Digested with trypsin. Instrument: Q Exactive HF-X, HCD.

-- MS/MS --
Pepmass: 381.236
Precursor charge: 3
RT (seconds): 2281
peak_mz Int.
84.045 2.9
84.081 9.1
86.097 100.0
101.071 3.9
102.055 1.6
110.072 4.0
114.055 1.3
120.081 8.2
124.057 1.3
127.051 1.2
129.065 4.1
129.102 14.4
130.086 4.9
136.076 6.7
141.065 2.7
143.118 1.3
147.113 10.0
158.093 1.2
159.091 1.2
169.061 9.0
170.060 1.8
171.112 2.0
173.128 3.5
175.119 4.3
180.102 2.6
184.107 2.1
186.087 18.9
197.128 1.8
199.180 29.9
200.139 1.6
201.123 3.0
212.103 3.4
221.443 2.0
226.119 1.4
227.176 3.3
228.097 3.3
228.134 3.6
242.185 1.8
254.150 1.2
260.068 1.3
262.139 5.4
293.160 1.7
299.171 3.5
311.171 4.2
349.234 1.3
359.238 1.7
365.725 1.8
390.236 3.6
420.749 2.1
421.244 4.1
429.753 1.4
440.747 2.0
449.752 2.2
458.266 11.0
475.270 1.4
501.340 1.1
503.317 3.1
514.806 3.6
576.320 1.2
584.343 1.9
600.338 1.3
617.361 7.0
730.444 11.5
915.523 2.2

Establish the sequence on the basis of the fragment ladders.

The neutral mass of the precursor (m/z 381.236, 3+) is 1140.686 Da.

Stepping through the y ions from the C-terminus, beginning from water plus a proton (19.018):
y1 147.113: +128.095 = K
y2 262.139: +115.026 = D
y3 390.236: +128.097 = K
y4 503.317: +113.081 = L/I
y5 617.361: +114.044 = N
y6 730.444: +113.083 = L/I
y8 915.523: +185.079 = a gap that may be A + N, or G + Q (this step gives no order)
Going from the last y ion to the whole peptide (MH+): 226.17 = perhaps L/I + L/I

That gives [226.17 Da][185.079 Da]LNLKDK; these steps do not settle the rest. L = Leu or Ile.

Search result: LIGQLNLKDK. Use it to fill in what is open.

226.17 Da is LI, whose residues add up to 226.168.
185.079 Da is GQ, whose residues add up to 185.080.
The whole peptide comes to 1140.687 Da, against 1140.686 measured.

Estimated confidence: very strong
What each peak is: 147.11 y1, 262.14 y2, 390.24 y3, 503.32 y4, 617.36 y5, 730.44 y6, 365.73 y6²⁺, 429.75 y7²⁺, 915.52 y8, 458.27 y8²⁺, 514.81 y9²⁺, 227.18 b2, 129.10 y1-H2O, 130.09 y1-NH3, 600.34 y5-NH3, 420.75 y7-H2O²⁺, 421.24 y7-NH3²⁺, 449.75 y8-NH3²⁺, 199.18 a2, 143.12 IG-CO internal, 158.09 GQ-CO internal, 171.11 IG internal, 186.09 GQ internal, 200.14 LN-CO internal, 228.13 LN internal, 242.19 LK internal, 299.17 IGQ internal, 84.05 Imm-Q-NH3, 84.08 Imm-K-NH3, 86.10 Imm-L/I, 101.07 Imm-Q